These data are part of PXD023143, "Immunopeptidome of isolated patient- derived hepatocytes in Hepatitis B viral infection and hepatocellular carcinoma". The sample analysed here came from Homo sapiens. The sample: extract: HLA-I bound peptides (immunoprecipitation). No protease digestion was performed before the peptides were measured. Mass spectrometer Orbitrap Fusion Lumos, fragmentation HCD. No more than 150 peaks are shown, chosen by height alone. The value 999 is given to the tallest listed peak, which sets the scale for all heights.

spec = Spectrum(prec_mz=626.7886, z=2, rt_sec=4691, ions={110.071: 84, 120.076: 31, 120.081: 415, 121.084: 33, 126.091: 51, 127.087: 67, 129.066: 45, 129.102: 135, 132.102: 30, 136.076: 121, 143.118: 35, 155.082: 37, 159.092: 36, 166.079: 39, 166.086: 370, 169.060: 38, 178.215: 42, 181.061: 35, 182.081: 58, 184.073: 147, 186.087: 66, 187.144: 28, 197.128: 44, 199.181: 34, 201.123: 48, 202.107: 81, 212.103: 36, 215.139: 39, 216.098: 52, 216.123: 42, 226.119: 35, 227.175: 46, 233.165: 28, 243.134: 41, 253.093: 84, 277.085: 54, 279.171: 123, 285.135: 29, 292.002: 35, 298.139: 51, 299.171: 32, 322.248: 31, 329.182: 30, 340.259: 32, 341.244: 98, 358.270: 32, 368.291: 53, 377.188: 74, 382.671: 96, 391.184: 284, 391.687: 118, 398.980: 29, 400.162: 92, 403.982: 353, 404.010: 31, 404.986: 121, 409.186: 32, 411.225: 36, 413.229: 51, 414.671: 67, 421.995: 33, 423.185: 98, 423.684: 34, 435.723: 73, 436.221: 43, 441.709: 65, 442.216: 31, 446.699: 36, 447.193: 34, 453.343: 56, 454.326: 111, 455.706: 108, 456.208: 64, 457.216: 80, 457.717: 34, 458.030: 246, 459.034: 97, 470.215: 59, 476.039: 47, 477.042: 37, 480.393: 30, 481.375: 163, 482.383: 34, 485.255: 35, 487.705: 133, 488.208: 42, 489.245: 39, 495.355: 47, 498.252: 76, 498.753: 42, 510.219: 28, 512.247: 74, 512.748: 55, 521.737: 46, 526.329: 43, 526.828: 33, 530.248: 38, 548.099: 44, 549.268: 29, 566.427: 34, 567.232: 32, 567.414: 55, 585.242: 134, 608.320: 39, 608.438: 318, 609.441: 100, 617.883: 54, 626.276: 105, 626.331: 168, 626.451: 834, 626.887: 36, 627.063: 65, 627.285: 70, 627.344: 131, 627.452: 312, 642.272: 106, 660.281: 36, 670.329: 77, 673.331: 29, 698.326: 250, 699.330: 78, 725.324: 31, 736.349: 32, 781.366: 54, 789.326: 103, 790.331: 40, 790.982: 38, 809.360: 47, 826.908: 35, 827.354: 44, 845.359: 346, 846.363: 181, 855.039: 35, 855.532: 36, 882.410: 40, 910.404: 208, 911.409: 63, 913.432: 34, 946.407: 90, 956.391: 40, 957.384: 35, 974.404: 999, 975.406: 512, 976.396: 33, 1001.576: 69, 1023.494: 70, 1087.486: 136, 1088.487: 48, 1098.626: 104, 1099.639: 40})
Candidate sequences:
- GQFHDLM[Oxidation]ELF: confident, 99%
Formula: C57H81N13O17S
Theoretical neutral mass: 1251.5594 Da
Mass error: +2.6 ppm
Share of listed intensity explained: 37%
Bonds covered: 7 of 9
Neutral mass: 1251.563 Da
Residues the ladder does not order: G1-Q2, F3-H4
Annotated peaks: 974.40 (b8), 975.41 (b8 isotope), 120.08 (immonium F), 166.09 (y1), 845.36 (b7), 698.33 (b6), 910.40 (b8-CH4SO), 846.36 (b7 isotope), 1087.49 (b9), 585.24 (b5), 487.71 (b8 2+), 279.17 (y2), 423.19 (b7 2+), 400.16 (internal FHD), 946.41 (a8), 110.07 (immonium H), 699.33 (b6 isotope), 670.33 (a6), 1023.49 (b9-CH4SO), 414.67 (b7-NH3 2+), 186.09 (b2), 911.41 (b8-CH4SO isotope), 470.22 (b4), 781.37 (b7-CH4SO), 1088.49 (b9 isotope), 827.35 (b7-H2O), 488.21 (b8 2+ isotope), 956.39 (b8-H2O), 169.06 (b2-NH3), 423.68 (b7 2+ isotope), 121.08 (immonium F isotope), 567.23 (b5-H2O)